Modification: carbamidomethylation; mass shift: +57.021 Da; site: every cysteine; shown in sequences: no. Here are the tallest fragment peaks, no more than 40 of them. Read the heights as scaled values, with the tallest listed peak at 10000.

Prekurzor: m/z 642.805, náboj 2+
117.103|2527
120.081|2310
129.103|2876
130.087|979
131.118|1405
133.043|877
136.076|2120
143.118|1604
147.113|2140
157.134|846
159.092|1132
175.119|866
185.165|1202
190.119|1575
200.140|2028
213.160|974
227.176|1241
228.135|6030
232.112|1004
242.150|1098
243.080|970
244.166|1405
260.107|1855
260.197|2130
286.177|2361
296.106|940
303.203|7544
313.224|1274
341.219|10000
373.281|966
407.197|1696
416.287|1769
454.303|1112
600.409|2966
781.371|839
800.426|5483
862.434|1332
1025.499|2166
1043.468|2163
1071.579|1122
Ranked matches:
- VCYDNIIMEK, probability 0.90
Elemental formula: C55H89N13O18S2
Calculated monoisotopic mass: 1283.5890 Da
Share of listed intensity explained: 20%
Bonds covered: 4 of 9
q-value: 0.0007
Measured neutral mass: 1283.595 Da
Order not shown by the fragments: V1-C2, D4-I7, M8-E9
Marked peaks: y1-H2O = 129.103, y1-NH3 = 130.087, imm C(cam) = 133.043, imm Y = 136.076, y1 = 147.113, a2 = 232.112, b2 = 260.107, y3 = 407.197, y7 = 862.434, y8 = 1025.499

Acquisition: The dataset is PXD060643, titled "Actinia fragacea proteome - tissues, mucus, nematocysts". The sample was sourced from Actinia fragacea. Recorded for this sample: extract: SDT buffer protein extract, trypsin digest. Protease used: trypsin. Fragmentation was carried out by HCD, with Q Exactive HF as the instrument.